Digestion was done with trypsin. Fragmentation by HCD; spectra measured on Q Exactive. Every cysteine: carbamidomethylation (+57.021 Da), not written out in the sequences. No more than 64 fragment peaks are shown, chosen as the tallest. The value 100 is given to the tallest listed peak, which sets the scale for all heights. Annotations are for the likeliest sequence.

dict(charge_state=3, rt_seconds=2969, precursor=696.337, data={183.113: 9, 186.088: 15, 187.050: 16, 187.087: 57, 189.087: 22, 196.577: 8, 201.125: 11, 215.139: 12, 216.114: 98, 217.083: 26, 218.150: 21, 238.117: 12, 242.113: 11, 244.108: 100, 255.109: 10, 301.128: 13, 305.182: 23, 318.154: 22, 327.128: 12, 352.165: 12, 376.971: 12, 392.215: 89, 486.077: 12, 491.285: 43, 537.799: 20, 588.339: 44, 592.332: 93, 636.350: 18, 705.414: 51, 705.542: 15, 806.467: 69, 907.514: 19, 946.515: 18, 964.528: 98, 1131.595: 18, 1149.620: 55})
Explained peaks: 218.150 -> y(2)+, 305.182 -> y(3)+, 392.215 -> y(4)+, 491.285 -> y(5)+, 592.332 -> y(6)+, 705.414 -> y(7)+, 806.467 -> y(8)+, 907.514 -> y(9)+, 964.528 -> y(10)+, 1149.620 -> y(12)+, 327.128 -> b(2)+, 201.125 -> y(2)-NH3+, 946.515 -> y(10)-H2O+, 537.799 -> y(11)-H2O++, 1131.595 -> y(12)-H2O+, 186.088 -> internal GQ, 215.139 -> internal TL, 216.114 -> internal WG-CO, 244.108 -> internal WG
Interpretation: YYFDYWGQGTTLTVSSAK
How sure: 45%
Other candidates: YYFDYWGQGTTITVSSAK [45%]